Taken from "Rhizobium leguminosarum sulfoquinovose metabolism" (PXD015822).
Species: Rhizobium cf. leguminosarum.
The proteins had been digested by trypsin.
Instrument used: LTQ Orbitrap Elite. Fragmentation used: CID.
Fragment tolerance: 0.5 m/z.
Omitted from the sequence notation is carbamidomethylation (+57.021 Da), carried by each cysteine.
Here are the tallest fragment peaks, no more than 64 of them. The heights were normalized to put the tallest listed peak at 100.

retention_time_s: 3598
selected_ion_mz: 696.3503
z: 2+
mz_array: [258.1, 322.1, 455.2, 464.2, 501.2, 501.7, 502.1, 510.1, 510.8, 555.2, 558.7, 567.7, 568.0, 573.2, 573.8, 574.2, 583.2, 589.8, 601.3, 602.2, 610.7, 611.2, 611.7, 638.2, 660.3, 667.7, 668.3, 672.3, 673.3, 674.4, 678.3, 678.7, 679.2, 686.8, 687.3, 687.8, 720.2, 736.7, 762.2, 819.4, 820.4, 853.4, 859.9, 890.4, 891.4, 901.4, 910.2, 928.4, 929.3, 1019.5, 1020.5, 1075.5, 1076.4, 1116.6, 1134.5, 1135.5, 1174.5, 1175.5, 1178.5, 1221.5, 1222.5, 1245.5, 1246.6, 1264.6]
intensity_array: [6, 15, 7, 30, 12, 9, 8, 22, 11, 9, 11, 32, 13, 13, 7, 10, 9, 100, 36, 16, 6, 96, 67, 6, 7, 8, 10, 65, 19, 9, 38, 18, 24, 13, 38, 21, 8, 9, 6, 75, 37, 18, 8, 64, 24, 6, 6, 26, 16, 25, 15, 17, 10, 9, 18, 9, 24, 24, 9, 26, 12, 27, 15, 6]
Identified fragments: 464.2 = y4, 601.3 = y5, 672.3 = y6, 819.4 = y7, 890.4 = y8, 1019.5 = y9, 510.1 = y9++, 1134.5 = y10, 567.7 = y10++, 1221.5 = y11, 611.2 = y11++, 667.7 = y12++, 258.1 = b3, 573.2 = b6, 720.2 = b7, 928.4 = b9, 1075.5 = b10, 1174.5 = b11, 1245.5 = b12, 583.2 = y5-H2O, 555.2 = b6-H2O, 910.2 = b9-H2O, 687.3 = precursor-H2O++, 602.2 = y5 M+1, 673.3 = y6 M+1, 820.4 = y7 M+1, 891.4 = y8 M+1, 929.3 = b9 M+1, 1020.5 = y9 M+1, 1076.4 = b10 M+1, 1135.5 = y10 M+1, 1222.5 = y11 M+1, 1246.6 = b12 M+1
Candidate: GLSDEAFAHFVAK (99%)
Formula: C64H94N16O19 | Calculated mass: 1390.6881 Da | Precursor mass error: -1.5 ppm | Share of listed intensity explained: 62% | Cleavages seen: 12 of 12 | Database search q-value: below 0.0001 | Protein match: Alpha-D-ribose 1-methylphosphonate 5-triphosphate diphosphatase (HLI17_27960, A0A7Y2W8T5) | Observed mass: 1390.686 Da | Residues the ladder does not order: none